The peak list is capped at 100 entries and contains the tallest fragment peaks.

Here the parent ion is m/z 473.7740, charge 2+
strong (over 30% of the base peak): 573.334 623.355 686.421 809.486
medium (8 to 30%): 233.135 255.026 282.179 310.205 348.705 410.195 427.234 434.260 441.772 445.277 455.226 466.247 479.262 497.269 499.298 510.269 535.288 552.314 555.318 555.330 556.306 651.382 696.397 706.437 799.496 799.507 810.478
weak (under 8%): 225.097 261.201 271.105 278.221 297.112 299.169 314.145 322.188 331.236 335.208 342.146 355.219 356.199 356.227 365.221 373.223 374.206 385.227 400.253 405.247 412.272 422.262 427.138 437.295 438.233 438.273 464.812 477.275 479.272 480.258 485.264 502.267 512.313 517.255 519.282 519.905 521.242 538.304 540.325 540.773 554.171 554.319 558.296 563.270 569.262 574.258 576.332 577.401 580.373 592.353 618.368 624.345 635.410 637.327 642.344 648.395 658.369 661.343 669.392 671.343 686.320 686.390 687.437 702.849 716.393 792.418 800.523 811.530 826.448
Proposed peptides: {"M[+15.9949]LIQNALK": "secure"}
Modifications: oxidation on M1
Molecular formula: C41H75N11O12S
Theoretical neutral mass: 945.5317 Da
Intensity explained: 32%
Bonds covered: 5 of 7
Protein: N5-carboxyaminoimidazole ribonucleotide synthase (purK, A0A3M7LAE3)
Protein positions: 14-21
Residues whose order the peaks leave open: A6-K8
Interpreted peaks: a2 at 233.135, NAL internal at 299.169, QNA internal at 314.145, y3 at 331.236, b3-H2O at 356.199, b3 at 374.206, y7++ at 400.253, b4-CH4SO at 438.273, parent-CH4SO++ at 441.772, y4 at 445.277, b4 at 502.267, b5-CH4SO at 552.314, y5-NH3 at 556.306, y5 at 573.334, y6-NH3 at 669.392, y6 at 686.421, y7 at 799.507

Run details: The sample comes from Chryseobacterium nematophagum. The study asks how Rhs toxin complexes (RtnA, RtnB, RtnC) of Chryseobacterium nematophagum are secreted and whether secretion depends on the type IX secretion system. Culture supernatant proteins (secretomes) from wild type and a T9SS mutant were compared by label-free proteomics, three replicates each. Sample details: material: culture supernatant (secreted proteins); time: overnight culture; extract: TCA precipitation. The protease here was trypsin. The data come from timsTOF HT.